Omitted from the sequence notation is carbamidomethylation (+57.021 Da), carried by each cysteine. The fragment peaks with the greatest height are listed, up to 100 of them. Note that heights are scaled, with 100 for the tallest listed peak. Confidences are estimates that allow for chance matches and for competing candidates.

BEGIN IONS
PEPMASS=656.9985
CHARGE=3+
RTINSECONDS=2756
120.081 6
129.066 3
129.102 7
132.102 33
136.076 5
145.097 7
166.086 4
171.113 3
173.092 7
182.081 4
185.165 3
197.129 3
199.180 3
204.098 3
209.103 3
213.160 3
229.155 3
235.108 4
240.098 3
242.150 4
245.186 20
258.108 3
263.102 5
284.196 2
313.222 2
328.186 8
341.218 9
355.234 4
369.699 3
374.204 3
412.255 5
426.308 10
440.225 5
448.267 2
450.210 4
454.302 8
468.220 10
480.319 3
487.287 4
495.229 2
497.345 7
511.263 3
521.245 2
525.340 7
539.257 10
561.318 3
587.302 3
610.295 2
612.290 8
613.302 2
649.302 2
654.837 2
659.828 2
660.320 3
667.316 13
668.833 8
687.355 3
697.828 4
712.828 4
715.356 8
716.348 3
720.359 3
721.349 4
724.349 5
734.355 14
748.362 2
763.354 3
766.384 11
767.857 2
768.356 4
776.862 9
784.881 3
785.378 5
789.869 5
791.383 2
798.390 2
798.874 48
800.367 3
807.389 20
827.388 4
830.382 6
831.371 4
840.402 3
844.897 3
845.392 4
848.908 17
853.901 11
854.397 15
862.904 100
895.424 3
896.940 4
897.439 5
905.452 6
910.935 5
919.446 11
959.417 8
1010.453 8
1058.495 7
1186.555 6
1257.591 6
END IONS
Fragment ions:
132.102	y1 +L
245.186	y2 +L
173.092	b2 +AT
468.220	b5 +GTH
539.257	b6 +A
667.316	b7 +Q
766.384	b8 +V
895.424	b9 +E
1010.453	b10 +D
612.290	b12++ +GR
668.833	b13++ +L
734.355	b14++ +M
798.874	b15++ +E
862.904	b16++ +Q
919.446	b17++ +L
355.234	y3-H2O
450.210	b5-H2O
521.245	b6-H2O
649.302	b7-H2O
659.828	b13-H2O++
660.320	b13-NH3++
789.869	b15-H2O++
853.901	b16-H2O++
854.397	b16-NH3++
910.935	b17-NH3++
145.097	a2
440.225	a5
511.263	a6
209.103	internal-HA
240.098	internal-EQ-H2O
242.150	internal-QL
258.108	internal-EQ
Proposed peptides:
1) ATGTHAQVEDGRLMEQLL [0.99]
Modifications: none
Chemical formula: C82H137N25O29S
Calculated mass: 1967.9735 Da
Matched intensity: 55%
Backbone bonds with an ion: 13 of 17
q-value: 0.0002
Protein's organism: Homo sapiens
Observed mass: 1967.974 Da
Residues whose order the peaks leave open: A1-T2, G3-H5, G11-R12

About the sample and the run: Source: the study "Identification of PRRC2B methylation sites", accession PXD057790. Taxonomy: Homo sapiens. Anti-HA immunoprecipitation from HEK 293T cells; S-trap digestion with chymotrypsin, reduction and alkylation, Oasis HLB cleanup; nanoAcquity nanoLC on Q Exactive Plus, DDA Top10; Proteome Discoverer search for arginine methylation. The sample: strain: HEK 293T; extract: chymotrypsin digest. Digested with chymotrypsin. Dissociation method: HCD.